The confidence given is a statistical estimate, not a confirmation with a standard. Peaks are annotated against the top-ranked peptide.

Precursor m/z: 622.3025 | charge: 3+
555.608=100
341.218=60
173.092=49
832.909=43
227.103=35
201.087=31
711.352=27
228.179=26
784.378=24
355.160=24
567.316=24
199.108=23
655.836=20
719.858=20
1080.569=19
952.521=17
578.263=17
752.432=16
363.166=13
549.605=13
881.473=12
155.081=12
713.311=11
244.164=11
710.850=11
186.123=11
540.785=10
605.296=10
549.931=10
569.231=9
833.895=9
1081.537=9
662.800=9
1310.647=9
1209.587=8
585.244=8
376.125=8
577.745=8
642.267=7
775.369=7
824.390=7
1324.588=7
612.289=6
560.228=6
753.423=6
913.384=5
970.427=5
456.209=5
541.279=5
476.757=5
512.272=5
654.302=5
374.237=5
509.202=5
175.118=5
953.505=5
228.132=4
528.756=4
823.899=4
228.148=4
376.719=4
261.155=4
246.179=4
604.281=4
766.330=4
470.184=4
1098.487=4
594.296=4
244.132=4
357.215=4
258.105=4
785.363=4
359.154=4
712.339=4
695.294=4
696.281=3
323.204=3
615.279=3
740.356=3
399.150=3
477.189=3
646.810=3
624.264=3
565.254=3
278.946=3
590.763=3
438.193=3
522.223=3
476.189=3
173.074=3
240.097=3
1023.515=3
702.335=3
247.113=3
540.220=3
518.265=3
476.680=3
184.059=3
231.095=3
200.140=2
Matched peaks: {"y16+++": 555.608, "y3": 341.218, "a2": 173.092, "y16++": 832.909, "internal EP": 227.103, "b2": 201.087, "y14-NH3++": 711.352, "y15++": 784.378, "internal PEQ": 355.160, "y5": 567.316, "internal EP-CO": 199.108, "y13++": 655.836, "y14++": 719.858, "y11": 1080.569, "y9": 952.521, "y7": 752.432, "y8": 881.473, "y2": 244.164, "y14-H2O++": 710.850, "internal GK": 186.123, "y11++": 540.785, "y13": 1310.647, "y12": 1209.587, "y15-H2O++": 775.369, "y16-NH3++": 824.390, "b9": 913.384, "internal PEQT": 456.209, "y9++": 476.757, "y10++": 512.272, "y16-H2O++": 823.899, "y7++": 376.719, "internal EQT": 359.154, "internal TE": 231.095}
Sequences that fit: {"AEPEQTEGAAEGKPEPPK": 0.99}
PTMs: none; Calculated mass: 1863.8850 Da; Mass error: +0.3 ppm; Bonds covered: 13 of 17; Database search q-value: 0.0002; Protein match: Brain abundant membrane attached signal protein 1 (BASP1, A0A5F5PF14); Location: 89-106; Order taken from the database: A1-E2, G12-K13, P14-E15, P17-K18

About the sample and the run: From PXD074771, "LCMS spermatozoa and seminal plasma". Sample source (organism): Equus caballus. Sample conditions: material: seminal plasma. Digestion was done with trypsin. Fragmentation was carried out by HCD, with Q Exactive HF as the instrument.